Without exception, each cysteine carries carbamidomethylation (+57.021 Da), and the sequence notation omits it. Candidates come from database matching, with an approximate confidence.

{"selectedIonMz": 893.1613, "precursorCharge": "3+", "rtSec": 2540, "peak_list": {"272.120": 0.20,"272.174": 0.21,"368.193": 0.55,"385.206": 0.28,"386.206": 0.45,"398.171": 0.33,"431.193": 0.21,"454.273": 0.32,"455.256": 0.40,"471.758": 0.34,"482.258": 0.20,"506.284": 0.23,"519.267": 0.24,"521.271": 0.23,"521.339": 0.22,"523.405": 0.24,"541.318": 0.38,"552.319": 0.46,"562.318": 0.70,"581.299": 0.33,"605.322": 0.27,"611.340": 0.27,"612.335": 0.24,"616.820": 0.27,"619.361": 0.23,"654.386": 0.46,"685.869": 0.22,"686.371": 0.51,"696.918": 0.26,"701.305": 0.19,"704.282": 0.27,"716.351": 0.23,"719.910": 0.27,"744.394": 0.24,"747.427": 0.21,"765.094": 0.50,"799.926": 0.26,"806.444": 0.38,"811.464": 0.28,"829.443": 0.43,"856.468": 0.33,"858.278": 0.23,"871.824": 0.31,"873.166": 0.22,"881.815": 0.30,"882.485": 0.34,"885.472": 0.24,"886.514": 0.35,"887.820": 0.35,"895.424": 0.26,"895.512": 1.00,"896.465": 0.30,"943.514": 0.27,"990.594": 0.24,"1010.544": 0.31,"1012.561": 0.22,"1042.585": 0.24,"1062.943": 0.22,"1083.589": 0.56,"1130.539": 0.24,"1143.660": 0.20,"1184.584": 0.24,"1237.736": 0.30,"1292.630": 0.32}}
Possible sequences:
1. IEAAKPTIDAILAQGGSVILM[Oxidation]SHLGR: uncertain
Observed mass: 2676.462 Da
Ions assigned: 385.206 is b4, 471.758 is y8++, 562.318 is b11++, 654.386 is b13++, 685.869 is y13++, 716.351 is y6, 829.443 is y7, 871.824 is parent-CH4SO+++, 1010.544 is b10

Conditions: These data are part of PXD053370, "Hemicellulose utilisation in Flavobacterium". Sample from Flavobacterium sp. F52. Sample conditions: strain: DSM2064 (UW101); material: whole cells; medium: minimal A medium with glucose. Digestion enzyme: trypsin. Spectra were acquired on Orbitrap Fusion.